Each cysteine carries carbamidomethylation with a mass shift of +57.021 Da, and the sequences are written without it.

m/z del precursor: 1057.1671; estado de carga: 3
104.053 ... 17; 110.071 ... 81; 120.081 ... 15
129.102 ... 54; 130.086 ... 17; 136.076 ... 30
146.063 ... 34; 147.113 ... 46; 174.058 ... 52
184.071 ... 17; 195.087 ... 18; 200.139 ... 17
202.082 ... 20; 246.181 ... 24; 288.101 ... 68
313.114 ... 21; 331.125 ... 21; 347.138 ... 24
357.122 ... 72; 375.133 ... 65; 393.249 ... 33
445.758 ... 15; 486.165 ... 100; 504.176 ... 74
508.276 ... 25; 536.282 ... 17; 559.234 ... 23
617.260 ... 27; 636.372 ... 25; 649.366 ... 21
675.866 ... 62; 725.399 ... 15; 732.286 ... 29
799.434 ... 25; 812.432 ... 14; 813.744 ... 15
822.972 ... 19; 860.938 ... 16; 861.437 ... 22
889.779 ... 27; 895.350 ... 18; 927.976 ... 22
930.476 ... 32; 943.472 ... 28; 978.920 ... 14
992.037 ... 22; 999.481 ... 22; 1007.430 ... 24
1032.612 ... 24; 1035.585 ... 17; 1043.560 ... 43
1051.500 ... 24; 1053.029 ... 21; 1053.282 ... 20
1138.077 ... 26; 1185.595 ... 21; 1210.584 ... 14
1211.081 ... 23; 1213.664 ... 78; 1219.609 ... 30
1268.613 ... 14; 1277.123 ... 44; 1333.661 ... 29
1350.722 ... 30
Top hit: (+42.01)-MNSELDYYEKFEEVHGILMYKDFVK
Certainty: firm, 99%
PTMs: acetylation on the N-terminus
Elemental formula: C146H213N31O44S2
Calculated mass: 3168.4824 Da
Share of listed intensity explained: 80%
Cleavages seen: 20 of 24
Source protein: Sulfotransferase 1E1 (SULT1E1, P49888)
Species: Homo sapiens
Precursor neutral mass: 3168.479 Da
Residues whose order the peaks leave open: Y8-K10, F11-E13
Explained peaks: b4-H2O 486.165, imm H 110.071, y10 1213.664, b4 504.176, b3-H2O 357.122, b2 288.101, b3 375.133, y11++ 675.866, y1-H2O 129.102, b1 174.058, y1 147.113, y20++ 1277.123, y8 1043.560, a1 146.063, y3 393.249, y7 930.476, y11 1350.722, imm Y 136.076, y19++ 1219.609, y21++ 1333.661, b6 732.286, b5 617.260, y18++ 1138.077, y6 799.434, y4 508.276, y5 636.372, parent-NH3+++ 1051.500, a3 347.138, y2 246.181, b16++ 1007.430, y24+++ 999.481, y15++ 927.976, int NSE-H2O 313.114, int NSE 331.125, int NS 202.082, int HG 195.087, b7 895.350, imm M 104.053, int NS-H2O 184.071, y1-NH3 130.086, y12++ 725.399, imm F 120.081, y20-NH3++ 1268.613, b15++ 978.920

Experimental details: The origin of the sample is Homo sapiens. Proteins were cut into peptides with trypsin. The fragments were produced by HCD.